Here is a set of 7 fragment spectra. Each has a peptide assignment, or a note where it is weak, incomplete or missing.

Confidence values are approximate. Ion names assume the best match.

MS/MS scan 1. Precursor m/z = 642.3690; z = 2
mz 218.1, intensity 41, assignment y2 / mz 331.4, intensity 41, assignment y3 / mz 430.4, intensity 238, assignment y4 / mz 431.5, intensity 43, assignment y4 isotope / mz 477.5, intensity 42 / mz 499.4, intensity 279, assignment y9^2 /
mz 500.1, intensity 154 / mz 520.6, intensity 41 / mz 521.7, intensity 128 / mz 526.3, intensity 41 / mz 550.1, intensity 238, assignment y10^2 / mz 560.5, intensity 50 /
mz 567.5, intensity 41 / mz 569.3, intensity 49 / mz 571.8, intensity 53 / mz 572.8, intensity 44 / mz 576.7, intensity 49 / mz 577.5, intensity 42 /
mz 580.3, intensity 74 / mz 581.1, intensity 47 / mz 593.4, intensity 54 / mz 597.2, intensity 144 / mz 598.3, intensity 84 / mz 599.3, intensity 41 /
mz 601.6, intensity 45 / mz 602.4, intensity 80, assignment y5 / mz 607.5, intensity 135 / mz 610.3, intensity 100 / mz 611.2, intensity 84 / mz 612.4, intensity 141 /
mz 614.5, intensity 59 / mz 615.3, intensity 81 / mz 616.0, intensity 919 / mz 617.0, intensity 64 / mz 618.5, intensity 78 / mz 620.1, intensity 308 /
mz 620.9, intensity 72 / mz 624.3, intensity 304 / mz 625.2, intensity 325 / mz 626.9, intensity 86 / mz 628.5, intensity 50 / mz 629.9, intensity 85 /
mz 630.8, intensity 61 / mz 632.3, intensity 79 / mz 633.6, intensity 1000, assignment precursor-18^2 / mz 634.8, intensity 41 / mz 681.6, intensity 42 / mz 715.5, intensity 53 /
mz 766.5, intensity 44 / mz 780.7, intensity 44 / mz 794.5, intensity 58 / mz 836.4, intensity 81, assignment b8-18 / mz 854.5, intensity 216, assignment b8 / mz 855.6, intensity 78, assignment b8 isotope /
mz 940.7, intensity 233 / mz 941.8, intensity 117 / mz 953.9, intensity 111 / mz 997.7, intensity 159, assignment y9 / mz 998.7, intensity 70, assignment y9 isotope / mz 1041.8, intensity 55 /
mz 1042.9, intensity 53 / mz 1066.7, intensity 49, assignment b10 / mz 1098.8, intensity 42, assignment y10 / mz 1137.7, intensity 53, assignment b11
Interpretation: GQTPKAVD(+57.02)VLAK (0.35) or GQTPK(+57.02)AVDVLAK (0.25) or (+57.02)-GQTPKAVDVLAK (0.10)
The peaks do not settle the modification site.

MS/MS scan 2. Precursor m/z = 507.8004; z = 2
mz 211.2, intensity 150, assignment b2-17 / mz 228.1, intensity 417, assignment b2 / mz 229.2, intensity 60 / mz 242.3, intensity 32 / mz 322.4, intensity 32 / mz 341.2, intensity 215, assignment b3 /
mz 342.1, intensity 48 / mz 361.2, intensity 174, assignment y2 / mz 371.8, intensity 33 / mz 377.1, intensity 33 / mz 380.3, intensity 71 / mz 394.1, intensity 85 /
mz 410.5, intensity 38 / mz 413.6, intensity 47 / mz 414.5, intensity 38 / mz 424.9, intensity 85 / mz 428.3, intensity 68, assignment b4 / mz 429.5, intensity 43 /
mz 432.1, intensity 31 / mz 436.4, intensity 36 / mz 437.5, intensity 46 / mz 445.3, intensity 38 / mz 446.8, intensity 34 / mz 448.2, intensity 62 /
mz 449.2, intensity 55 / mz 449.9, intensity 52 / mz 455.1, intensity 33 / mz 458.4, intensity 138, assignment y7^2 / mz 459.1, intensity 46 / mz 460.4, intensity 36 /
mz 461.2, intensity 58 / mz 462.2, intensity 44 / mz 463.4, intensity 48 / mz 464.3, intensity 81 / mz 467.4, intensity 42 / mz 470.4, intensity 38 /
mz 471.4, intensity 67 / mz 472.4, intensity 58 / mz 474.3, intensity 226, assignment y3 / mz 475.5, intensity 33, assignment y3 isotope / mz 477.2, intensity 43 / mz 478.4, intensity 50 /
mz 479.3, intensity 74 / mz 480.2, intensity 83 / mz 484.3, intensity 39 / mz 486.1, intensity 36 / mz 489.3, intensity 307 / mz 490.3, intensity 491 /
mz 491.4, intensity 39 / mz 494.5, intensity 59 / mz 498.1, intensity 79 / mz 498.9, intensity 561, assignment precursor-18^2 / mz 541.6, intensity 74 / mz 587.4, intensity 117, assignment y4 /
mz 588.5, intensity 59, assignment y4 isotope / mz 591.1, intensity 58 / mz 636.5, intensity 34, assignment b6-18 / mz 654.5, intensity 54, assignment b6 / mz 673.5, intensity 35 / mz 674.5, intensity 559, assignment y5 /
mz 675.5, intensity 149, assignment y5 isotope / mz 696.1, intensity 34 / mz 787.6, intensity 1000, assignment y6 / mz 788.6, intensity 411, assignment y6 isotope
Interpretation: VQLSLLE(+57.02)R (0.75)

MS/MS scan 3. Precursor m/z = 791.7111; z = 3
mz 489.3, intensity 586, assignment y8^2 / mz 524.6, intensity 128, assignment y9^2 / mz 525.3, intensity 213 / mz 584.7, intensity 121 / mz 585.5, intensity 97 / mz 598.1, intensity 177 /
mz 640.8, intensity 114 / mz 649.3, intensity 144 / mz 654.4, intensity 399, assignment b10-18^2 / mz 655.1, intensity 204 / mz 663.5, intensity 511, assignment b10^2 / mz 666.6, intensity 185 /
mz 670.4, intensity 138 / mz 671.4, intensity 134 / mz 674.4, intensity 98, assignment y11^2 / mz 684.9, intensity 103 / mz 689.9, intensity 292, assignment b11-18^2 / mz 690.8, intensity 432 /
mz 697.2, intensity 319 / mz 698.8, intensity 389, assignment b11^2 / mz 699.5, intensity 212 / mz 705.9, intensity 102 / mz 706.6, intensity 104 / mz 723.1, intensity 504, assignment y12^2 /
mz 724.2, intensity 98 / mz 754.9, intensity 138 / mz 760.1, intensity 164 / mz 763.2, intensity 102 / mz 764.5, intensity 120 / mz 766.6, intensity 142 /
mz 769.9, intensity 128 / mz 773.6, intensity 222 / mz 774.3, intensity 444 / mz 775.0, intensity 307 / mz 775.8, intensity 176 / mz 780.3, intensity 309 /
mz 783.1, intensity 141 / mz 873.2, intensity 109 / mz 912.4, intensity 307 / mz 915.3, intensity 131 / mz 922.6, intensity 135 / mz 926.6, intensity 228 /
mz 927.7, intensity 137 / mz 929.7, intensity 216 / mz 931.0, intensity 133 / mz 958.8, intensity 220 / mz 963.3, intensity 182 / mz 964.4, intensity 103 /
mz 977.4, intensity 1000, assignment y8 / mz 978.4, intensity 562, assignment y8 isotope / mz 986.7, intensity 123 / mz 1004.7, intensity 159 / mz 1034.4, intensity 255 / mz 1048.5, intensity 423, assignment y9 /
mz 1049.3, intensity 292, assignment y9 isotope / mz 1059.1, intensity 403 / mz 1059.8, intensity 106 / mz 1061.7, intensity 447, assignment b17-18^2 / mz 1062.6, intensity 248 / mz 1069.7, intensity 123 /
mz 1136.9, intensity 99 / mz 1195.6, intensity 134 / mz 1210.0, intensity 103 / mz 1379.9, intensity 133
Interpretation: QEC(+57.02)IERIPWIAPEC(+71.04)VEDSK (0.35)

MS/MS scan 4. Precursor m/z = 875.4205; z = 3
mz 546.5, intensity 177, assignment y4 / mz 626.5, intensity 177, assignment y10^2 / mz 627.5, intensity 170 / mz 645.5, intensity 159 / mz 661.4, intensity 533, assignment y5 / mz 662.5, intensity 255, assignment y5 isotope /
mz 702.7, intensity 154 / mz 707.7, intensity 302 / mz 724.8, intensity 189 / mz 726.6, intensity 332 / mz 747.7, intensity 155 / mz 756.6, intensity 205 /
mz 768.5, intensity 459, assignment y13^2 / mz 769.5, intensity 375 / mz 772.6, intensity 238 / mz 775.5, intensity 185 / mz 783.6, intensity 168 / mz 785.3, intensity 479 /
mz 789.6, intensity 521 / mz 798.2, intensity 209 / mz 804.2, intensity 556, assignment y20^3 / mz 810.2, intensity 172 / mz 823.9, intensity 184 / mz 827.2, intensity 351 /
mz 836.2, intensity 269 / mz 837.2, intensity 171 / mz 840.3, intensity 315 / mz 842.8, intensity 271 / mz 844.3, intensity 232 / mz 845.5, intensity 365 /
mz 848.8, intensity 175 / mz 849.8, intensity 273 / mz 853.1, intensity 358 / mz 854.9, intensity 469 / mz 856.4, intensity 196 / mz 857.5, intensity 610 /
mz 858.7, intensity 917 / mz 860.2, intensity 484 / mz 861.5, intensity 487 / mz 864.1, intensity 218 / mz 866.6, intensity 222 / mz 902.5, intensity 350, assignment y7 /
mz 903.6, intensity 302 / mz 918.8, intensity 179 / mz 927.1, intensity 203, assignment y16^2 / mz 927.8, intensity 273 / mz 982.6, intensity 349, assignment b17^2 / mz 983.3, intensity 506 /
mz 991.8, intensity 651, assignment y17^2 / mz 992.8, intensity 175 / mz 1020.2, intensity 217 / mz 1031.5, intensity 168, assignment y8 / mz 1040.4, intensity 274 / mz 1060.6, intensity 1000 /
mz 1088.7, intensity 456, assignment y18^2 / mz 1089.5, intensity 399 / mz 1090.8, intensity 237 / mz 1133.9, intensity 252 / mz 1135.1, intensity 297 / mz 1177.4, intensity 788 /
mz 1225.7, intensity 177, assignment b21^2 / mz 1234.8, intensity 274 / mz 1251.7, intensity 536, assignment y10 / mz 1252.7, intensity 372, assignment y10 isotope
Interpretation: VDSFH(+57.02)ESTEGKVGYELKDEIER (0.35) or (+57.02)-VDSFHESTEGKVGYELKDEIER (0.15) or VD(+57.02)SFHESTEGKVGYELKDEIER (0.05) or VDSFHE(+57.02)STEGKVGYELKDEIER (0.05)
The peaks do not settle the modification site.

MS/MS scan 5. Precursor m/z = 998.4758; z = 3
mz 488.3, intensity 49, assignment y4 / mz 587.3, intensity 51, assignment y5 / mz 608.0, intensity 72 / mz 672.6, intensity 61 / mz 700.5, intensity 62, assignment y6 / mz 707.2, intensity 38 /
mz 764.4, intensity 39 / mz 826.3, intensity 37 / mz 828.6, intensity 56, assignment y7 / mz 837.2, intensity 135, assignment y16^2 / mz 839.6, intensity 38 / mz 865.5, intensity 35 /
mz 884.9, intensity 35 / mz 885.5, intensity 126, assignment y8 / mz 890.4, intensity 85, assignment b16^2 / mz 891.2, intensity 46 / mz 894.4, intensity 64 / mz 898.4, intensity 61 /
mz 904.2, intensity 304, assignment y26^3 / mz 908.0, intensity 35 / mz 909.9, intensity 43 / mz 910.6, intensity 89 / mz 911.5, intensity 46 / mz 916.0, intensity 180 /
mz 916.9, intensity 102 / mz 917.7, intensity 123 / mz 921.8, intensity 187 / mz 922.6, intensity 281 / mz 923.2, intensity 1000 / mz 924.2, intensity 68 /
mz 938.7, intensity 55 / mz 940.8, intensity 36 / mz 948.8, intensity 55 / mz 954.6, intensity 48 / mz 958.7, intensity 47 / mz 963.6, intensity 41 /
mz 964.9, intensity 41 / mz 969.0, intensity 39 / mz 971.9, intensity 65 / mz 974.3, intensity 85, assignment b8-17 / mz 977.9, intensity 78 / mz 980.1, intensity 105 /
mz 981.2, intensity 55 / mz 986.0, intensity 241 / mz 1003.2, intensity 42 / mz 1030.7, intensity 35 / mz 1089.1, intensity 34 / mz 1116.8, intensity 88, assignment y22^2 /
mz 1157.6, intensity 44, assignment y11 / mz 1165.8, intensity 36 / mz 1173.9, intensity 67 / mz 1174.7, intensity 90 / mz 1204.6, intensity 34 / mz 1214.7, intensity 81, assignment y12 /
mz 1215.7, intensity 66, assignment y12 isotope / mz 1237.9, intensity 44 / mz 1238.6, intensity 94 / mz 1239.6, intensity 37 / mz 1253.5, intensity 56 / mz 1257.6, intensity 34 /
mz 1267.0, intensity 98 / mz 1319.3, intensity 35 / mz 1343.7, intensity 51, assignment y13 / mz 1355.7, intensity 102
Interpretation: (+57.02)-LNPHKDNDGASDEAEEGGSQGKLVEALR (0.25) or LNPH(+57.02)KDNDGASDEAEEGGSQGKLVEALR (0.10)
The peaks do not settle the modification site.

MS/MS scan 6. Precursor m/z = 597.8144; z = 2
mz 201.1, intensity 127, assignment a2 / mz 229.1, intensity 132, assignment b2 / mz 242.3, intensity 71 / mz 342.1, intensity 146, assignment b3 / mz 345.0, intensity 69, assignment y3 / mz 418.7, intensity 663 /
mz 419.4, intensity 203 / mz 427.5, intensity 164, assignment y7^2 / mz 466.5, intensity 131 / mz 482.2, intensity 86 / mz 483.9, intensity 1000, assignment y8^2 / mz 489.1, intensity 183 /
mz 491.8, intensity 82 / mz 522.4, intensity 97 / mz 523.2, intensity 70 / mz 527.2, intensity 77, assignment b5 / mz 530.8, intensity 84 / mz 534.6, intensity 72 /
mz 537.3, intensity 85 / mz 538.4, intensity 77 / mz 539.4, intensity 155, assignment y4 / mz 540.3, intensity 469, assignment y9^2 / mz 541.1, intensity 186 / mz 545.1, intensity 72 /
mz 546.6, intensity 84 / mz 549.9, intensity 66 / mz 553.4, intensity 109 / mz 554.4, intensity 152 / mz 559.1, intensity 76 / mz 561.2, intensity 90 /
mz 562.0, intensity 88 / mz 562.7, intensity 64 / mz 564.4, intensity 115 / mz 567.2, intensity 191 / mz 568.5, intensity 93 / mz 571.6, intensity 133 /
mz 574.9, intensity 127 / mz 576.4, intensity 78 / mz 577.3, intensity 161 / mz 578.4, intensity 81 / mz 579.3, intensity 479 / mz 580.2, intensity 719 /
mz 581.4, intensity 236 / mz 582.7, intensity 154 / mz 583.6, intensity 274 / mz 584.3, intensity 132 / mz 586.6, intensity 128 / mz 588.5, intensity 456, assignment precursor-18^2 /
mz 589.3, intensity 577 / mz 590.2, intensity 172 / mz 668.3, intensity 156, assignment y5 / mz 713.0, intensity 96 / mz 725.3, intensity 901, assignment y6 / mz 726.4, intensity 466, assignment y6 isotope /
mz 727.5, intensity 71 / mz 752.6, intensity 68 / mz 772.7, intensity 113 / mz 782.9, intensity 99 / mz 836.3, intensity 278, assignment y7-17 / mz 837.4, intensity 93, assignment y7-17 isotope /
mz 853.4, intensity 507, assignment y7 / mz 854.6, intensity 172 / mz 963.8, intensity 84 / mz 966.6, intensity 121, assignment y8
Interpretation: DIIQGEH(+57.02)LGR (0.70)

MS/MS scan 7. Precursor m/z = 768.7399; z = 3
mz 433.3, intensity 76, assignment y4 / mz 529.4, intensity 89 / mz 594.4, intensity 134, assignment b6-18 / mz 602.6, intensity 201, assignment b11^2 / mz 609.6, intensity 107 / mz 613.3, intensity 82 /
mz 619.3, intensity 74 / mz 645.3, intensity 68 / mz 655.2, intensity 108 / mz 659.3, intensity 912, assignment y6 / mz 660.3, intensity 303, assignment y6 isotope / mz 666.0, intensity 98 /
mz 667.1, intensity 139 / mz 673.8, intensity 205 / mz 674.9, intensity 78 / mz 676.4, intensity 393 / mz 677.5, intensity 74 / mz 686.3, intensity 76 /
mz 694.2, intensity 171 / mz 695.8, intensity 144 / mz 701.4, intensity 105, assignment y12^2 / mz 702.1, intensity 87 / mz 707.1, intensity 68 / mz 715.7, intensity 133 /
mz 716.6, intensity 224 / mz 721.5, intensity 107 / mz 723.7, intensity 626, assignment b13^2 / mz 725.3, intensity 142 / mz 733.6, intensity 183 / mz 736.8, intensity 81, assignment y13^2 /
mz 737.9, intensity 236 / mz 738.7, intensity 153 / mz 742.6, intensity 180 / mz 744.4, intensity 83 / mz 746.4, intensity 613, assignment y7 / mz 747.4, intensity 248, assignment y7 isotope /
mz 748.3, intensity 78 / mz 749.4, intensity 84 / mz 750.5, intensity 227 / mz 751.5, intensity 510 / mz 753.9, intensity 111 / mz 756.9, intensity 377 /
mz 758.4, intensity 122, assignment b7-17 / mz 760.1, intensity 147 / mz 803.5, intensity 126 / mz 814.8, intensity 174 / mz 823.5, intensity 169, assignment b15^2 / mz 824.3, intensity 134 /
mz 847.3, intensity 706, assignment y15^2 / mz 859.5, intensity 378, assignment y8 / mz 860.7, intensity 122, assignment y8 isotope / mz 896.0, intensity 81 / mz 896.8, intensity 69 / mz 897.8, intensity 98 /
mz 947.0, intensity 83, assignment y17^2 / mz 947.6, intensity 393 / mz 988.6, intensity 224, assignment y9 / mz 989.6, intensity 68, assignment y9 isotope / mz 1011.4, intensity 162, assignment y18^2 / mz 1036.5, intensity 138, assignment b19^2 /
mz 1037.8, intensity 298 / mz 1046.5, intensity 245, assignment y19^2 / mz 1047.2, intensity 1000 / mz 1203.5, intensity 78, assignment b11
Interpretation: VIAQTVYGAKD(+57.02)IELSPEAQSK (0.45) or VIAQTVYGAK(+57.02)DIELSPEAQSK (0.30)
The peaks do not settle the modification site.

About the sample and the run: Sample source (organism): Mus musculus. The peptides result from digestion with trypsin. The mass spectrometer was LTQ Orbitrap. Fragment masses are of low resolution, good to about 0.5 m/z.